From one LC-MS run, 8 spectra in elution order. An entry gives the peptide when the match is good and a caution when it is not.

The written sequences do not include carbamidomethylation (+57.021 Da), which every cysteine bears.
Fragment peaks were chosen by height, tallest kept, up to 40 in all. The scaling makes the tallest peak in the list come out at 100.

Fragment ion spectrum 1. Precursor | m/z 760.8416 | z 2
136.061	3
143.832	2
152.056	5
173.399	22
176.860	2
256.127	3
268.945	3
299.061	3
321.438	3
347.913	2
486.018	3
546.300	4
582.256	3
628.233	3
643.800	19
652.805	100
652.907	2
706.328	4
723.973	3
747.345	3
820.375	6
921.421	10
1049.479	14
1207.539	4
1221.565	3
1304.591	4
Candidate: ESPGTGATNCGAGVSR (prob. 90%)
Precursor mass error: +0.1 ppm | Cleavages seen: 7 of 15 | Measured neutral mass: 1519.669 Da | Specificity: one end was not made by the enzyme | Order not fixed by the main ion series: E1-S2, G4-T5, G6-A7, G11-R16
Annotation:
- y14++, 652.805
- y14-H2O++, 643.800
- y11, 1049.479
- y9, 921.421
- y8, 820.375
- y7, 706.328
- y14, 1304.591
- y6, 546.300
- y13, 1207.539
- internal PGT, 256.127
- b7-H2O, 582.256

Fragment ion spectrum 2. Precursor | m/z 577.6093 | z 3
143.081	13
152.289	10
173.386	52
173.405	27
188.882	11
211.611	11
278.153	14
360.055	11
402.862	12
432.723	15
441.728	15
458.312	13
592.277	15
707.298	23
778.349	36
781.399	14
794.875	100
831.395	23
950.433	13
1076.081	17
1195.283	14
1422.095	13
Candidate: AAGGRPGVDTAADEGQMK (prob. 90%)
Precursor mass error: +0.4 ppm | Cleavages seen: 7 of 17 | Measured neutral mass: 1729.806 Da | Specificity: one end was not made by the enzyme | Order not fixed by the main ion series: G3-D9, E14-Q16, M17-K18
Annotation:
- y16++, 794.875
- y7, 778.349
- y6, 707.298
- y5, 592.277
- b10++, 441.728
- b10-H2O++, 432.723
- b9, 781.399
- y2, 278.153
- y9, 950.433
- b2, 143.081

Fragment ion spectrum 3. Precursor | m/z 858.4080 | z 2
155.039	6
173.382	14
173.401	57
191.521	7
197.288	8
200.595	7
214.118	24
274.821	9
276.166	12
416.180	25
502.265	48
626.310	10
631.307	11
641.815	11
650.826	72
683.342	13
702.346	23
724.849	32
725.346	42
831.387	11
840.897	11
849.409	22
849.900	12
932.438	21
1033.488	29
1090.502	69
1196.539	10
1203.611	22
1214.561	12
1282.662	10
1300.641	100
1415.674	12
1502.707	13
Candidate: VNSDPLGTTEAEPETR (prob. 99%)
Precursor mass error: +0.3 ppm | Cleavages seen: 11 of 15 | Measured neutral mass: 1714.801 Da | Specificity: one end was not made by the enzyme | Order not fixed by the main ion series: V1-N2, P5-L6, P13-E14, T15-R16
Annotation:
- y12, 1300.641
- y12++, 650.826
- y10, 1090.502
- y4, 502.265
- y9, 1033.488
- b4, 416.180
- b2, 214.118
- y6, 702.346
- parent-H2O++, 849.409
- y8, 932.438
- b7, 683.342
- y14, 1502.707
- b12, 1214.561
- parent-NH3++, 849.900
- y13, 1415.674
- y2, 276.166
- y12-H2O++, 641.815
- y5, 631.307
- y7, 831.387
- b12-H2O, 1196.539

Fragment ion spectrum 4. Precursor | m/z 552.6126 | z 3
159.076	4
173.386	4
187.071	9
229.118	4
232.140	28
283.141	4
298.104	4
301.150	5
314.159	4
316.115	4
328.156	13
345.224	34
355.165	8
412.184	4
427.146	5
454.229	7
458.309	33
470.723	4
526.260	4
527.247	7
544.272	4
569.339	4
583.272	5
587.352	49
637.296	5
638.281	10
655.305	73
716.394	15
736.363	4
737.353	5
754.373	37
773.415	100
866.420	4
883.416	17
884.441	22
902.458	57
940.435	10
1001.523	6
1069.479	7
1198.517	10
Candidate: DGKPQ(+0.98)QVEGEELLGR (prob. 70%); else DGKPQQ(+0.98)VEGEELLGR (prob. 30%)
The site of the modification is ambiguous.
Measured neutral mass: 1654.816 Da
Annotation (top candidate):
- y7, 773.415
- b6, 655.305
- y8, 902.458
- y5, 587.352
- b7, 754.373
- y3, 345.224
- y4, 458.309
- y2, 232.140
- y8-H2O, 884.441
- b8, 883.416
- y6, 716.394
- b6++, 328.156
- b6-NH3, 638.281
- b9, 940.435
- b11, 1198.517
- internal EG, 187.071
- b10, 1069.479
- internal PQ(+0.98)QV, 454.229
- b5, 527.247
- y9, 1001.523
- internal PQ(+0.98)QVE, 583.272
- b7-NH3, 737.353
- b6-H2O, 637.296
- b3, 301.150
- internal EGE, 316.115
- internal VE, 229.118
- b3-H2O, 283.141
- y5-H2O, 569.339
- b9++, 470.723
- b7-H2O, 736.363
- internal EG-CO, 159.076
- internal EGE-H2O, 298.104

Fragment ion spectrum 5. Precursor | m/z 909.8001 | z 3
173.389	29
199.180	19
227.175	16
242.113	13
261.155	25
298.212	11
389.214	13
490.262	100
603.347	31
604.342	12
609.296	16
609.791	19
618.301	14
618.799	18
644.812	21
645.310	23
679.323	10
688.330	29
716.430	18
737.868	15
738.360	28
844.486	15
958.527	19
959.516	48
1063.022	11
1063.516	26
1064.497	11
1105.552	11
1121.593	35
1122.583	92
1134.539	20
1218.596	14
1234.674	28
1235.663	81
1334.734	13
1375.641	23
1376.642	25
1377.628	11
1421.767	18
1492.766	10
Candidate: LIAYNDQSSAATASVLYN(+0.98)QLITQNK (prob. 85%); else LIAYNDQSSAATASVLYNQ(+0.98)LITQNK (prob. 15%)
The site of the modification is ambiguous.
Precursor mass error: +0.8 ppm | Cleavages seen: 15 of 24 | Measured neutral mass: 2726.378 Da | Order not fixed by the main ion series: Y4-A10, T12-A13, N24-K25
Annotation (top candidate):
- y4, 490.262
- y9, 1122.583
- y10, 1235.663
- y8, 959.516
- y5, 603.347
- b10, 1063.516
- y2, 261.155
- b14-NH3, 1376.642
- b14-H2O, 1375.641
- b11, 1134.539
- a2, 199.180
- y12, 1421.767
- y6, 716.430
- b2, 227.175
- y7, 844.486
- y3, 389.214
- y11, 1334.734
- b3, 298.212
- y9-NH3, 1105.552

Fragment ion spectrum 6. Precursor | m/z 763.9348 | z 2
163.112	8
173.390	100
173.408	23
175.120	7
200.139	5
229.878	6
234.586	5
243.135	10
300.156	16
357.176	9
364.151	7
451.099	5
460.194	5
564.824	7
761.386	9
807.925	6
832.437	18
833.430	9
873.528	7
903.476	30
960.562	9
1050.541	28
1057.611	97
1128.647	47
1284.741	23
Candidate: IEGVAPSN(+0.98)MLILIR (prob. 85%)
Precursor mass error: +0.8 ppm | Cleavages seen: 7 of 13 | Measured neutral mass: 1525.855 Da | Order not fixed by the main ion series: I1-E2, N8-I13
Annotation:
- y9, 1057.611
- y10, 1128.647
- y12, 1284.741
- b3, 300.156
- b2, 243.135
- y8, 960.562
- internal EGVA, 357.176
- y7, 873.528
- y10++, 564.824
- y1, 175.120

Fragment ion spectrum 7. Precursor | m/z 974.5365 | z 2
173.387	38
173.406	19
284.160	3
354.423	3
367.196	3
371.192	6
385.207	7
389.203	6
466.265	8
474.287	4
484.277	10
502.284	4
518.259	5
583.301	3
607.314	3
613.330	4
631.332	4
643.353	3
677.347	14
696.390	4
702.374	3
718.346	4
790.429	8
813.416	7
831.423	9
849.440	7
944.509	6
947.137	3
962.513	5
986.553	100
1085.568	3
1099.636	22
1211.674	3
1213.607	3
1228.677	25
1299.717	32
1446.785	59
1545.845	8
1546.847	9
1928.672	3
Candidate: ISTTVFAQ(+0.98)IPVIGSELGSK (prob. 90%)
Precursor mass error: +1.0 ppm | Cleavages seen: 8 of 18 | Measured neutral mass: 1947.058 Da | Order not fixed by the main ion series: I1-T4, P10-V11, G13-K19
Annotation:
- y10, 986.553
- y14, 1446.785
- y13, 1299.717
- y12, 1228.677
- y11, 1099.636
- y7, 677.347
- b5-H2O, 484.277
- b8-H2O, 831.423
- y15 iso1, 1546.847
- y8, 790.429
- y15, 1545.845
- b8, 849.440
- b4-H2O, 385.207
- internal STTV, 389.203
- b9-H2O, 944.509
- b9, 962.513
- b5, 502.284
- b3-H2O, 284.160

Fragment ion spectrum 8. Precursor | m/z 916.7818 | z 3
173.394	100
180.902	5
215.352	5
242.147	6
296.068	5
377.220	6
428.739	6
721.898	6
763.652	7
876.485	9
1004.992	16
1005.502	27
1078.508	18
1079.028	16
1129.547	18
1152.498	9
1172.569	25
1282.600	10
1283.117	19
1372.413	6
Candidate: LAGYSTFGNFSN(+0.98)RPAEELAAFLSER (prob. 30%); else LAGYSTFGN(+0.98)FSNRPAEELAAFLSER (prob. 20%)
The site of the modification is ambiguous.
Measured neutral mass: 2747.324 Da
Annotation (top candidate):
- y18++ iso1, 1005.502
- y21++, 1172.569
- y19++, 1078.508
- y18++, 1004.992
- y23++, 1282.600
- b3, 242.147

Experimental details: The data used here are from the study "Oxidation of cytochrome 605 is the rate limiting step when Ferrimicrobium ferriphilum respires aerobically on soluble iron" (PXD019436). The sample material stems from Ferrimicrobium acidiphilum DSM 19497. The sample: run type: fraction series; strain: DSM 19497; material: cells; fraction: basic reverse phase fraction 02. Protein cleavage by trypsin. The mass spectrometer used was Orbitrap Fusion, with HCD as the fragmentation method.